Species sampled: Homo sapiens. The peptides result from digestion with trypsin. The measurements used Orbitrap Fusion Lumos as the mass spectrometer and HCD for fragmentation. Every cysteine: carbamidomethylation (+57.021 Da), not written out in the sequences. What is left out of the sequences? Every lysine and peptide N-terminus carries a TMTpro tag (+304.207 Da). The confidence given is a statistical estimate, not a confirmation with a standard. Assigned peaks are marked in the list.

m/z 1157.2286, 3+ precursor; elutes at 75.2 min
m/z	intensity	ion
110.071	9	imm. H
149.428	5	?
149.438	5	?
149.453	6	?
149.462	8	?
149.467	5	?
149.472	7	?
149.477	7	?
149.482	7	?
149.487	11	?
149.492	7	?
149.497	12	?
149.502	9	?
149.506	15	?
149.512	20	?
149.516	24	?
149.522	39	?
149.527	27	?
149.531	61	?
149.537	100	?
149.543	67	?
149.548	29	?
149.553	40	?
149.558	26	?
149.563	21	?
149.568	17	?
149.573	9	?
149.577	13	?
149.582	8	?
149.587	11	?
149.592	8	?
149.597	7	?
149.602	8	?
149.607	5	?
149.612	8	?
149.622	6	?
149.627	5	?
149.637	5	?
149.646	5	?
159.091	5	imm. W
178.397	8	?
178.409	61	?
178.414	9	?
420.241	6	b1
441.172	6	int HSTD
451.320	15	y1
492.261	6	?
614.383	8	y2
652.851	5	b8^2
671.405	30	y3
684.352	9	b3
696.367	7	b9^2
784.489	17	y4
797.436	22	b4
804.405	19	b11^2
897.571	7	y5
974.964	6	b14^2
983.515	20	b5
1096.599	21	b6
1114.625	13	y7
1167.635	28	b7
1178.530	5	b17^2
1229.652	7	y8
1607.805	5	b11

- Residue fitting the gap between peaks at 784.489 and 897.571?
  Difference 113.082, in line with leucine or isoleucine (L/I) (residue mass 113.084).

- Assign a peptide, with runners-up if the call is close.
  DYTIWLAHSTDPEDYEDGCILGYK
Match probability: 99%
Not ruled out: none close

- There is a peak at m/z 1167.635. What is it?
  m/z 1167.635 is identified as b7, representing the first 7 residues (DYTIWLA), charge 1+.